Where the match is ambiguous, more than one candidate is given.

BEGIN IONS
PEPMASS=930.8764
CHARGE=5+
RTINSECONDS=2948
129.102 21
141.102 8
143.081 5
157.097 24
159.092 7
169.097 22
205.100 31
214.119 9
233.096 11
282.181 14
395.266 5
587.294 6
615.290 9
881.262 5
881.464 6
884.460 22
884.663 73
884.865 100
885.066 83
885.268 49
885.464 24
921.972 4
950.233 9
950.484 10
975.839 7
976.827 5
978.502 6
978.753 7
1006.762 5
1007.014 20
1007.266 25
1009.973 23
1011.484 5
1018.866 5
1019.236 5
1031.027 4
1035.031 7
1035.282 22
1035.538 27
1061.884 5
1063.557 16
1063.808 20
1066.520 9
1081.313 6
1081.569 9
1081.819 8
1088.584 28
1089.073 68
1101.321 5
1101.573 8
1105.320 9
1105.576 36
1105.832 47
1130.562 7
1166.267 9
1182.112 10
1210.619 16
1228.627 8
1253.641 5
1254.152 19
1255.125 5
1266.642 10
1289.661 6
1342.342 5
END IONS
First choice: TMPAILNLNWGAWEKPLVDQIKLPAEMWERNEGTNEEAKK - uncertain, 60%
Fragment annotation:
| m/z | ion |
|---|---|
| 1009.973 | y17^2 |
| 1066.520 | y18^2 |
| 1130.562 | y19^2 |
| 975.839 | y25^3 |
| 1166.267 | y30^3 |
| 884.460 | y38^5 |
| 233.096 | b2 |
| 129.102 | y1-H2O |
| 205.100 | a2 |
| 159.092 | imm. W |
| 884.663 | y38^5 isotope |
| 884.865 | y38^5 2nd isotope |
| 885.066 | y38^5 3rd isotope |

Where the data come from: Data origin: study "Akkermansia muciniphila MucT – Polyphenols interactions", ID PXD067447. Species of origin: Akkermansia muciniphila ATCC BAA-835. Recorded for this sample: strain: MucT (ATCC BAA-835); material: cells; medium: basal medium; treatment: vehicle control; time: 21 h. The protease here was trypsin. MS instrument: Orbitrap Exploris 480 | fragmentation: HCD.